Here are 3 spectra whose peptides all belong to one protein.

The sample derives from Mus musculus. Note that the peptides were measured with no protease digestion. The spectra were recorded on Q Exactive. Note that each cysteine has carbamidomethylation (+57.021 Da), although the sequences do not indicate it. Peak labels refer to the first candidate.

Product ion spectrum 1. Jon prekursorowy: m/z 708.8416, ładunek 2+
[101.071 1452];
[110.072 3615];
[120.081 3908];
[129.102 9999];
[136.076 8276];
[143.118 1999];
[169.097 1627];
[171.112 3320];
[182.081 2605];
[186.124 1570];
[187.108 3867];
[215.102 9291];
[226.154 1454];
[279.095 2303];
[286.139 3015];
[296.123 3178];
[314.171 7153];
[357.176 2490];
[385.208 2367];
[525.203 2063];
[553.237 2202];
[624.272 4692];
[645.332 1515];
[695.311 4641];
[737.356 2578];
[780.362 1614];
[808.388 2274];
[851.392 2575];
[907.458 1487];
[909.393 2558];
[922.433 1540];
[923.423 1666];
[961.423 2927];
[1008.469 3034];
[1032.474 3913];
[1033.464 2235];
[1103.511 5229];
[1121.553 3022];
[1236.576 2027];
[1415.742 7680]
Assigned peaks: 182.081 [y1 +Y]; 296.123 [y2 +N]; 645.332 [y5 +HVL]; 961.423 [y8 +DNS]; 1032.474 [y9 +A]; 1103.511 [y10 +A]; 215.102 [b2 +VD]; 314.171 [b3 +V]; 385.208 [b4 +A]; 909.393 [b9]; 1008.469 [b10 +V]; 1121.553 [b11 +L]; 279.095 [y2-NH3]; 187.108 [a2]; 143.118 [internal VA-CO]; 171.112 [internal VA]; 286.139 [internal DVA]; 357.176 [internal DVAA]; 110.072 [imm. H]; 136.076 [imm. Y]
Peptide: VDVAADNSHVLNY (99%)

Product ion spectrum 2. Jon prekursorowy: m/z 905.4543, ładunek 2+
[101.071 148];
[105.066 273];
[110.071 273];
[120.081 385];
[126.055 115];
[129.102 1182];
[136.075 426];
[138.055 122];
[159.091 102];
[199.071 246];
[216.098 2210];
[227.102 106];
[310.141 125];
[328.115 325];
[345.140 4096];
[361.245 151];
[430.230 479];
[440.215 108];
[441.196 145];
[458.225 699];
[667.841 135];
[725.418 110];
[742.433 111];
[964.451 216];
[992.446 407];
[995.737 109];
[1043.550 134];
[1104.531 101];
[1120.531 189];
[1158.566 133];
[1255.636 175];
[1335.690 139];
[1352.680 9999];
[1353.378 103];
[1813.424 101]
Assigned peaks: 361.245 [y3 +KTL]; 1043.550 [y9]; 1158.566 [y10 +D]; 1255.636 [y11 +P]; 1352.680 [y12 +P]; 216.098 [b2 +SQ]; 345.140 [b3 +E]; 458.225 [b4 +I]; 725.418 [y7-NH3]; 667.841 [y12-H2O++]; 199.071 [b2-NH3]; 328.115 [b3-NH3]; 440.215 [b4-H2O]; 441.196 [b4-NH3]; 430.230 [a4]; 310.141 [internal PPD]; 101.071 [imm. Q]; 159.091 [imm. W]
Peptide: SQEIPPDWDQGPVKTL (99%)

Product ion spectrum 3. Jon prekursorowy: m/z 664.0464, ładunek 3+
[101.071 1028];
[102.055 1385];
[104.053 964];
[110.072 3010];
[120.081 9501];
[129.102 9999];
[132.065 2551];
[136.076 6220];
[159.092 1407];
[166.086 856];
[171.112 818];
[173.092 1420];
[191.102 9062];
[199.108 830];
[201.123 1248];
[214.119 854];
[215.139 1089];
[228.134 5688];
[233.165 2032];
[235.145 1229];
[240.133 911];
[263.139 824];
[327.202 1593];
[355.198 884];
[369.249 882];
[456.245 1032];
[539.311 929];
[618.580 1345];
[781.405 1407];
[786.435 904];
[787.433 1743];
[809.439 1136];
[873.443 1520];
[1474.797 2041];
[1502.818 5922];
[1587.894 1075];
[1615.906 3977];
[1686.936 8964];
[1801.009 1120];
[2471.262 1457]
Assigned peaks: 191.102 [y2 +TA]; 228.134 [b2 +IN]; 327.202 [b3 +V]; 456.245 [b4 +E]; 786.435 [b7 +TTK]; 1502.818 [b14]; 1615.906 [b15 +I]; 1686.936 [b16 +A]; 173.092 [y2-H2O]; 171.112 [internal PT-CO]; 199.108 [internal PT]; 214.119 [internal NV]; 215.139 [internal IT]; 355.198 [internal PTGV]; 102.055 [imm. E]; 136.076 [imm. Y]
Peptide: INVETTKKYAPTGVIAITA (99%)

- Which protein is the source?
  Protein disulfide-isomerase A2 (Pdia2, D3Z6P0).

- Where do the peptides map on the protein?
  VDVAADNSHVLNY (316-328), INVETTKKYAPTGVIAITA (342-360), SQEIPPDWDQGPVKTL (381-396).

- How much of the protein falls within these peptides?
  Residues covered: 48; residues in the protein: 527; coverage: 9%.